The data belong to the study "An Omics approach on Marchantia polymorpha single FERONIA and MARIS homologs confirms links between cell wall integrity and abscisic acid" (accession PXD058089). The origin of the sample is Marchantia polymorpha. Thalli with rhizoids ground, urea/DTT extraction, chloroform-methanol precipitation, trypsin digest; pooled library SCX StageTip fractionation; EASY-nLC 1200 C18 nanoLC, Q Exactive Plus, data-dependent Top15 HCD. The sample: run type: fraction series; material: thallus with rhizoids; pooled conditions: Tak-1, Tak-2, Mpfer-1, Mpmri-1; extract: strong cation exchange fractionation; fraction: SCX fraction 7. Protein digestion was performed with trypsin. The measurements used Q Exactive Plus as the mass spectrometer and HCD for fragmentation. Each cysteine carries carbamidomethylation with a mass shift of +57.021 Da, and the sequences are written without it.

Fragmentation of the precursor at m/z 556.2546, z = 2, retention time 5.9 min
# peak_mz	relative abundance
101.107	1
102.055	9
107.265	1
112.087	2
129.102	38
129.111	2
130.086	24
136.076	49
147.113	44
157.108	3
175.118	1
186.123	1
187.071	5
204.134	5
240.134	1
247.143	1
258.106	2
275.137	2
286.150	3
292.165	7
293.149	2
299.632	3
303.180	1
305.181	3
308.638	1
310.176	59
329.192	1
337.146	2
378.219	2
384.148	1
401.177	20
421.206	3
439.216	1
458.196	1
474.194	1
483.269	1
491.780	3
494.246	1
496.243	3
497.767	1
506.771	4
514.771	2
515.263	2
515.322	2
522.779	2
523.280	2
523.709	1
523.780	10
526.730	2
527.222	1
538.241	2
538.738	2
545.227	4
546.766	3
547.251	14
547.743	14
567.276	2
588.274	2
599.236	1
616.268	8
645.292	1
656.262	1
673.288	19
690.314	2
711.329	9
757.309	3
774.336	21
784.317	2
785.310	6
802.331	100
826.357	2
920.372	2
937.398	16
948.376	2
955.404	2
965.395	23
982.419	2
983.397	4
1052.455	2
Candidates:
1. REDGSAGEYK (99%)
Modifications: none
Precursor mass error: +0.4 ppm
Share of listed intensity explained: 87%
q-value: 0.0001
Taxon: Marchantia polymorpha
Peak assignments:
802.331	b8
310.176	y2
136.076	imm(Y)
147.113	y1
129.102	y1-H2O
130.086	y1-NH3
965.395	b9
774.336	a8
401.177	b3
673.288	b7
937.398	a9
547.743	prec-NH3(2+)
547.251	prec-H2O(2+)
102.055	imm(E)
711.329	y7
616.268	b6
292.165	y2-H2O
785.310	b8-NH3
187.071	int(GE)
545.227	b5
421.206	y3-H2O
496.243	y4
299.632	b6-H2O(2+)
286.150	b2
337.146	b7(2+)
588.274	a6
826.357	y8
784.317	b8-H2O
293.149	y2-NH3
258.106	int(AGE)
955.404	y9
948.376	b9-NH3
275.137	y5-H2O(2+)
567.276	y5
129.111	a1
112.087	imm(R-NH3)
527.222	b5-H2O
384.148	b3-NH3
101.107	imm(K)
458.196	b4
308.638	b6(2+)
599.236	b6-NH3
645.292	a7
474.194	b9-H2O(2+)
439.216	y3
656.262	b7-NH3